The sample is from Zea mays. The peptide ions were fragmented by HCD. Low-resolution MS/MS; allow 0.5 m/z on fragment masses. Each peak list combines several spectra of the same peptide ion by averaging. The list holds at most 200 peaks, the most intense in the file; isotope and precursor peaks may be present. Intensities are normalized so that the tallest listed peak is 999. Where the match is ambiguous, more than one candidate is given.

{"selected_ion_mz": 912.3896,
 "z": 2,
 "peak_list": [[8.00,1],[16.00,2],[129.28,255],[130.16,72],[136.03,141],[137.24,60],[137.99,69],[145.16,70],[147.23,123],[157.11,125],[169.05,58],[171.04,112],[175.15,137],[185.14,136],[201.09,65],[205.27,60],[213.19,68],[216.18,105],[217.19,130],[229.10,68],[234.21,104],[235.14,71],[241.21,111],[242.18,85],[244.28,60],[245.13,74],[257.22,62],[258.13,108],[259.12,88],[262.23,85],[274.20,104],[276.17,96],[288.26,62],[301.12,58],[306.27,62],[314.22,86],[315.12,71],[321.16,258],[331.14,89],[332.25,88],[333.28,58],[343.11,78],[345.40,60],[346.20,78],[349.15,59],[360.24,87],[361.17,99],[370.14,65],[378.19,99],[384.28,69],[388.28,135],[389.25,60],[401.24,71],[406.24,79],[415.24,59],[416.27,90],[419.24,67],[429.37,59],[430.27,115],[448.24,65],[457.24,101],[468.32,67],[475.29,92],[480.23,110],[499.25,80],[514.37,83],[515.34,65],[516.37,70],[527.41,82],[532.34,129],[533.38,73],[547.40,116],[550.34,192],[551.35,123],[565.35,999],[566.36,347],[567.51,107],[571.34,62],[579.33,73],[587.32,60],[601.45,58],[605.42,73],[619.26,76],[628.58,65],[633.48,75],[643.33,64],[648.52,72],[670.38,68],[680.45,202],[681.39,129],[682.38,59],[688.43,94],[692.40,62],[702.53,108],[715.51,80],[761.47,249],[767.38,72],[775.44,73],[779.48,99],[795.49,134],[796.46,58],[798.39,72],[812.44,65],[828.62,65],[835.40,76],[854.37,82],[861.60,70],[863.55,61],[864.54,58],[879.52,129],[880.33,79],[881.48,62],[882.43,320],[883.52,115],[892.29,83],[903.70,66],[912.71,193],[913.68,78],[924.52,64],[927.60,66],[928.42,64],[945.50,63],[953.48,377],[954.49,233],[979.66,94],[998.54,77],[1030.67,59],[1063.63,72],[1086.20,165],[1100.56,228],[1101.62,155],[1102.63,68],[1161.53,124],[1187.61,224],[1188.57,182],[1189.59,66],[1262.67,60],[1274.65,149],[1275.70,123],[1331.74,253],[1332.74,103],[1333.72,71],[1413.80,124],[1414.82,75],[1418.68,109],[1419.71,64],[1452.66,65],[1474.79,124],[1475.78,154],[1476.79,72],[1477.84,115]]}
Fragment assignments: 147.23 [y1 +K], 234.21 [y2 +S], 321.16 [y3 +S], 468.32 [y4 +F], 565.35 [y5 +P], 680.45 [y6 +D], 795.49 [y7 +D], 882.43 [y8 +S], 953.48 [y9 +A], 1100.56 [y10 +F], 1187.61 [y11 +S], 1274.65 [y12 +S], 1331.74 [y13 +G], 1418.68 [y14 +S], 1475.78 [y15 +G], 145.16 [b2 +SG], 349.15 [b4 +FG], 406.24 [b5 +G], 550.34 [b7 +SG], 129.28 [y1-H2O], 216.18 [y2-H2O], 217.19 [y2-NH3], 547.40 [y5-H2O], 274.20 [b3-H2O], 331.14 [b4-H2O], 388.28 [b5-H2O], 475.29 [b6-H2O], 532.34 [b7-H2O], 619.26 [b8-H2O], 924.52 [b11-H2O], 378.19 [a5], 566.36 [y5 M+1], 796.46 [y7 M+1], 883.52 [y8 M+1], 954.49 [y9 M+1], 1101.62 [y10 M+1], 1188.57 [y11 M+1], 1275.70 [y12 M+1], 1332.74 [y13 M+1], 1419.71 [y14 M+1], 1476.79 [y15 M+1]
Interpretation: SGFGGSGSSFASDDPFSSK (near certain)
Modified residues: none
Molecular formula: C78H110N20O31
Calculated mass: 1822.7646 Da
Explained intensity: 44%
Cleavages seen: 16 of 18
Stretches of unproven order: S1-G2, F3-G4